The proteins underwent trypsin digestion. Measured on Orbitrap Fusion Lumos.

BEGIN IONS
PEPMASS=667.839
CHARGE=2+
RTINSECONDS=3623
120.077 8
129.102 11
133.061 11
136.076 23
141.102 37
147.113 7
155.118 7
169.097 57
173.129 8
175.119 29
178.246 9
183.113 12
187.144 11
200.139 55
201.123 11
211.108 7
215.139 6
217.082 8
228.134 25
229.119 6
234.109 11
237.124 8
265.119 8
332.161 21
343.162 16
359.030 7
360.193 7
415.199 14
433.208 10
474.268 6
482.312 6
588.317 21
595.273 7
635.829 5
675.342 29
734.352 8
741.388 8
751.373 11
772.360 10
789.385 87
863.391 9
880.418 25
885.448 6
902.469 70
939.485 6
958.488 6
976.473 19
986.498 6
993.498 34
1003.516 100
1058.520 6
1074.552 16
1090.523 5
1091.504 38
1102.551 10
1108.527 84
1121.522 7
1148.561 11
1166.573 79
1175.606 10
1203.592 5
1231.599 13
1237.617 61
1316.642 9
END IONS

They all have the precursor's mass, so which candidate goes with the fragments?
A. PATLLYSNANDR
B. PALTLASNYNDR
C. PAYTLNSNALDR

C, that is, PAYTLNSNALDR.

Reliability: secure, 99%
Matched peaks: immonium Y at 136.076; a2 at 141.102; b2 at 169.097; y1 at 175.119; internal TL-28 at 187.144; internal LN-28 at 200.139; internal LD-28 at 201.123; internal TL at 215.139; internal LN at 228.134; internal LD at 229.119; internal YT-28 at 237.124; internal YT at 265.119; b3 at 332.161; b4-18 at 415.199; b4 at 433.208; y4 at 474.268; y6 at 675.342; y7-17 at 772.360; y7 at 789.385; y8-17 at 885.448; y8 at 902.469; y9-17 at 986.498; y9 at 1003.516; y10-18 at 1148.561; y10 at 1166.573; y11 at 1237.617